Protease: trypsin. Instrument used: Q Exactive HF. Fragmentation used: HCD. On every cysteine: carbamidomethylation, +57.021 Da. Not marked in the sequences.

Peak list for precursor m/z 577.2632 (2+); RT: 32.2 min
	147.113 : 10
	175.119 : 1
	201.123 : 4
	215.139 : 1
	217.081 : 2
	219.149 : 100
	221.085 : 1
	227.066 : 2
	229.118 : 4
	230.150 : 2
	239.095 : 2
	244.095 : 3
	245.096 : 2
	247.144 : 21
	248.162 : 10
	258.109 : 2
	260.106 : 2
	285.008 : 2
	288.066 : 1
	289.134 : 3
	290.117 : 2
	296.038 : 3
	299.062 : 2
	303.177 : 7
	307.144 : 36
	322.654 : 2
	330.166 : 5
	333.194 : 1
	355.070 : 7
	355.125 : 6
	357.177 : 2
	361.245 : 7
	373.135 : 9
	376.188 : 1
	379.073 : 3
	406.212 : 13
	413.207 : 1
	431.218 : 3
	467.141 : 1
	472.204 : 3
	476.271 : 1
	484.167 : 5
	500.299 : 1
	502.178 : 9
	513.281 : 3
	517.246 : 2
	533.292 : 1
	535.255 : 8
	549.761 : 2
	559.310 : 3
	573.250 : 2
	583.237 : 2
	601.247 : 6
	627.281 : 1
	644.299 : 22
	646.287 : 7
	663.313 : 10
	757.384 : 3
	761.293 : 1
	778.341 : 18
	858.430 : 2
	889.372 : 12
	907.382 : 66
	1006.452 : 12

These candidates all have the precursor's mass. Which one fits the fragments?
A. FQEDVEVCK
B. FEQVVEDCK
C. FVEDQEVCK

C, FVEDQEVCK. Matches among the b and y ions: 5 for A, 3 for B and 10 for C.

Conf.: confident, 99%
Ions assigned: y1 +K 147.113; y2 +C 307.144; y3 +V 406.212; y4 +E 535.255; y5 +Q 663.313; y6 +D 778.341; y7 +E 907.382; y8 +V 1006.452; b2 +FV 247.144; b3 +E 376.188; y2-18 289.134; y2-17 290.117; y4-18 517.246; y5-17 646.287; y7-18 889.372; a2 219.149; internal VE-28 201.123; internal VE 229.118; internal QE 258.109; internal VC 260.106; internal EDQ-18 355.125; internal QEV 357.177; internal EDQ 373.135; internal VEDQ 472.204; internal EDQE 502.178